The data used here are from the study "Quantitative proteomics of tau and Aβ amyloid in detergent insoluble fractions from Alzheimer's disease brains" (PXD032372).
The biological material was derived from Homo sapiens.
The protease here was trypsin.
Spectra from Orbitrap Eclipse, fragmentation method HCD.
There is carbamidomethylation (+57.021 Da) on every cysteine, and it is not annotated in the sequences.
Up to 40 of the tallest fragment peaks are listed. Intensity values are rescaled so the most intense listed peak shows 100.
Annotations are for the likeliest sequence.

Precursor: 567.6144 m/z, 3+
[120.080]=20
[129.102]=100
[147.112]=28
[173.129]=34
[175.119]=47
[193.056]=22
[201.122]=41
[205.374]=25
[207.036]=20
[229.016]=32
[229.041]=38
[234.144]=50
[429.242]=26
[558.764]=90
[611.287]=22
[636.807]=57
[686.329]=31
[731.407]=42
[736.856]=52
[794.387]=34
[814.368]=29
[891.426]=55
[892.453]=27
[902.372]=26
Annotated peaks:
147.112: y1 +K
234.144: y2 +S
902.372: y8
636.807: y11²⁺ +LEK
686.329: y12²⁺ +V
736.856: y13²⁺ +T
794.387: y14²⁺ +D
429.242: b4
129.102: y1-H2O
201.122: a2
Assignment: LDTVLEKSEEHADSK
Estimated confidence: 0.99
Other contenders: none
Molecular formula: C71H117N19O29; Matched intensity: 47%; Protein: Microtubule-associated protein 2 (MAP2, P11137); Precursor neutral mass: 1699.821 Da; Residues whose order the peaks leave open: L5-K7, S8-D13